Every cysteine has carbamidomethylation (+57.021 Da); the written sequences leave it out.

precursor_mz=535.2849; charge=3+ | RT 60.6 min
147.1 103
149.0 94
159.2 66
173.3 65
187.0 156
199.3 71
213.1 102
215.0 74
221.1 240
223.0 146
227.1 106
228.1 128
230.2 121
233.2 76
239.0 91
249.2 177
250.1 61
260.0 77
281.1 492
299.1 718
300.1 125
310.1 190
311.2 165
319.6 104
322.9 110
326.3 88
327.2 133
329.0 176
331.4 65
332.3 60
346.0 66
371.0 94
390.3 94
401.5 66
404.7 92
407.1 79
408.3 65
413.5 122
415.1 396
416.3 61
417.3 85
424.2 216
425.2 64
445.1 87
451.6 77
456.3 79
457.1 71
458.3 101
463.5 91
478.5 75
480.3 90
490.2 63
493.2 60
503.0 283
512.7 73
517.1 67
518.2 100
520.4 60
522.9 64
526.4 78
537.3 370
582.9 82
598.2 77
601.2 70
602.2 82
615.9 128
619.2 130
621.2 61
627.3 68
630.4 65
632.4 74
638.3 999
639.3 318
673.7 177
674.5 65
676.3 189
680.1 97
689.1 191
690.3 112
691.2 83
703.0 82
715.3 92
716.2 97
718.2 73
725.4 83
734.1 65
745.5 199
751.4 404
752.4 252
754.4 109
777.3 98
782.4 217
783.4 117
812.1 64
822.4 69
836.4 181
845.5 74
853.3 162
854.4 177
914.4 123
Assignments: 147.1 y1 +K | 310.1 y2 +Y | 424.2 y3 +N | 537.3 y4 +L | 638.3 y5 +T | 751.4 y6 +I | 914.4 y7 +Y | 582.9 y9++ +SY | 689.1 y11++ +PD | 228.1 b2 +VK | 690.3 b6 | 853.3 b7 +Y | 407.1 y3-NH3 | 425.2 y3 M+1 | 639.3 y5 M+1 | 752.4 y6 M+1
Best match: VKPDSYYITLNYK
Assignment confidence: very high, 99%
Modifications: none; Monoisotopic mass: 1602.8294 Da; Bond coverage: 9 of 12; From protein: S1 RNA binding domain protein (HMPREF0389_01731, E8RKC9); Residues: 32-44; Stretches of unproven order: V1-K2, P3-D4, S5-Y6

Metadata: Taxonomy: Filifactor alocis. Digestion: trypsin. Fragment spectra were generated by HCD and measured on Orbitrap Fusion. Fragments were measured at unit resolution, so match them within 0.5 m/z.